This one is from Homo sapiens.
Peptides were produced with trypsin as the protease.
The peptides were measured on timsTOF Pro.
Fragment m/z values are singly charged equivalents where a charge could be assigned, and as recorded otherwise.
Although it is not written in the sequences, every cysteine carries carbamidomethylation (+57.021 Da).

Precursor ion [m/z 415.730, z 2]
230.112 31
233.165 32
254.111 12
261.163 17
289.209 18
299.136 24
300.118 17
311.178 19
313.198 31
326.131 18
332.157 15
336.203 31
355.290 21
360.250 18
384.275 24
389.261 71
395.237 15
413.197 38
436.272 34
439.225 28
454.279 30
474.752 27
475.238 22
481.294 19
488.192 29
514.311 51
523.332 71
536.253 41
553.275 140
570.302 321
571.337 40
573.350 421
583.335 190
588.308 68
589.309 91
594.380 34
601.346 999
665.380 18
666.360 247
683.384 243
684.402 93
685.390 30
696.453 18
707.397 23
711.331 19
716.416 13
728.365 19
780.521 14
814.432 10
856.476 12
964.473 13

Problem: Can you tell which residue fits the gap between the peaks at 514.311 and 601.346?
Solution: The gap amounts to 87.035; the matching residue is serine (S) at residue mass 87.032.

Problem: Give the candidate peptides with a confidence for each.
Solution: FLRPSPN
Confidence: probable

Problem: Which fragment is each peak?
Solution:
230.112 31 y2
233.165 32 a2
254.111 12 none
261.163 17 b2
289.209 18 none
299.136 24 y3-H2O
300.118 17 y3-NH3
311.178 19 none
313.198 31 none
326.131 18 none
332.157 15 none
336.203 31 none
355.290 21 none
360.250 18 none
384.275 24 none
389.261 71 a3
395.237 15 none
413.197 38 none
436.272 34 none
439.225 28 none
454.279 30 LRPS internal
474.752 27 none
475.238 22 none
481.294 19 none
488.192 29 none
514.311 51 b4
523.332 71 none
536.253 41 none
553.275 140 y5-NH3
570.302 321 y5
571.337 40 none
573.350 421 a5
583.335 190 b5-H2O
588.308 68 none
589.309 91 none
594.380 34 none
601.346 999 b5
665.380 18 y6-H2O
666.360 247 y6-NH3
683.384 243 y6
684.402 93 none
685.390 30 none
696.453 18 none
707.397 23 none
711.331 19 none
716.416 13 none
728.365 19 none
780.521 14 none
814.432 10 none
856.476 12 none
964.473 13 none